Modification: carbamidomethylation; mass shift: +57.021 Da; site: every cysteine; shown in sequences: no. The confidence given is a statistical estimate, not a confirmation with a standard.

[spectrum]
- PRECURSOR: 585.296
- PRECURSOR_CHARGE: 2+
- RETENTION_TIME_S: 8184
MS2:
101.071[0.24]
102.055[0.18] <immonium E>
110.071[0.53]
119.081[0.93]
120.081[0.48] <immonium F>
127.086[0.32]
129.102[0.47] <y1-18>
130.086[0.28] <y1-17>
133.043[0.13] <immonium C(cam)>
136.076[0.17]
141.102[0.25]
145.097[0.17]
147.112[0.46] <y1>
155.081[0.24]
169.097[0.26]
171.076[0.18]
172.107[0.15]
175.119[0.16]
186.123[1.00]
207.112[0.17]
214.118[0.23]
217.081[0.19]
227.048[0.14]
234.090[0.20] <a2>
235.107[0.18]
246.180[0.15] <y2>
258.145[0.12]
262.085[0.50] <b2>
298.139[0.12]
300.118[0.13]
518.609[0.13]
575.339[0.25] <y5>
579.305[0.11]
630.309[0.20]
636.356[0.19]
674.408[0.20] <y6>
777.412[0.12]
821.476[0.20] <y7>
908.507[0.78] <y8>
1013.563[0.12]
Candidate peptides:
* TCSFVSEIVK [0.99]
Modified residues: only the fixed ones; Elemental formula: C51H84N12O17S; Matched intensity: 39%; Backbone bonds with an ion: 6 of 9; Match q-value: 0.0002; Precursor neutral mass: 1168.577 Da

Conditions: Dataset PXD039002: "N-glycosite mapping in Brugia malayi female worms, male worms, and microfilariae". Sample organism: Brugia malayi. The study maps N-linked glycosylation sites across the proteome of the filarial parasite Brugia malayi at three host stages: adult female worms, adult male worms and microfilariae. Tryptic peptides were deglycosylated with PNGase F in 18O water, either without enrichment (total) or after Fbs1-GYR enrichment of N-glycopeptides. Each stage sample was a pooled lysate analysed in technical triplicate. The sample: material: whole worms; time: adult male; treatment: PNGase F deglycosylation in 18O water; extract: total tryptic peptides (no enrichment). Enzyme used for proteolysis: trypsin. Spectrometer: Q Exactive.